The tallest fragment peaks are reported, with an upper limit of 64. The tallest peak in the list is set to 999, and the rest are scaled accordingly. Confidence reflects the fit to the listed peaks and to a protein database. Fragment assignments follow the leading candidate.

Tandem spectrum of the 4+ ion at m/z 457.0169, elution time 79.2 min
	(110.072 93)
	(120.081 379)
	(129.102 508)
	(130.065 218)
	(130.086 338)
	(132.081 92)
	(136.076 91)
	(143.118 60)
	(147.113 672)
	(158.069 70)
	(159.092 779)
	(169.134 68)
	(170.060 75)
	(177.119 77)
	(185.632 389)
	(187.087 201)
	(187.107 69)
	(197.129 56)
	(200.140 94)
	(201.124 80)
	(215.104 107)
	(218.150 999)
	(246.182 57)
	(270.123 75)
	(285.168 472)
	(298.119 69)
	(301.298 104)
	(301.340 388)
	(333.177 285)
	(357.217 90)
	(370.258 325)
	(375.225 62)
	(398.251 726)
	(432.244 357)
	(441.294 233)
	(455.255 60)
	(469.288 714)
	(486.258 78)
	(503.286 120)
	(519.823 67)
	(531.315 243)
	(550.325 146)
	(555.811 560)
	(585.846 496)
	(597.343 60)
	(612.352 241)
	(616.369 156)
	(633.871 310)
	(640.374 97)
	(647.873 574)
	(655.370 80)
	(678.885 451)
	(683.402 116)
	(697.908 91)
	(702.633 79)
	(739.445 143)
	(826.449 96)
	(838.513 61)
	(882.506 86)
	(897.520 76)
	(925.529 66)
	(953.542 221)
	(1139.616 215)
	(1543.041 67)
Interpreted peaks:
147.113: y1 +K
218.150: y2 +A
333.177: y3 +D
432.244: y4 +V
531.315: y5 +V
550.325: y10^2
585.846: y11^2 +A
678.885: y12^2 +W
285.168: b2 +RQ
398.251: b3 +I
469.288: b4 +A
655.370: b5 +W
555.811: b9^2
612.352: b10^2 +L
647.873: b11^2 +A
129.102: y1-H2O
130.086: y1-NH3
200.140: y2-H2O
201.124: y2-NH3
370.258: a3
441.294: a4
187.107: int. VD-CO
215.104: int. VD
159.092: imm W
Possible identities:
  RQIAWALRDLAVVDAK: confident
Monoisotopic mass: 1824.0370 Da | Precursor mass error: +0.8 ppm | Bonds covered: 12 of 15 | Protein's organism: Mus musculus | Observed mass: 1824.038 Da

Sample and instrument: The sample was prepared from Mus musculus. Sample conditions: strain: C57BL/10J; extract: SDS lysate, MED FASP LysC and trypsin digest. Peptides were produced with trypsin as the protease. Measured on Q Exactive HF (HCD).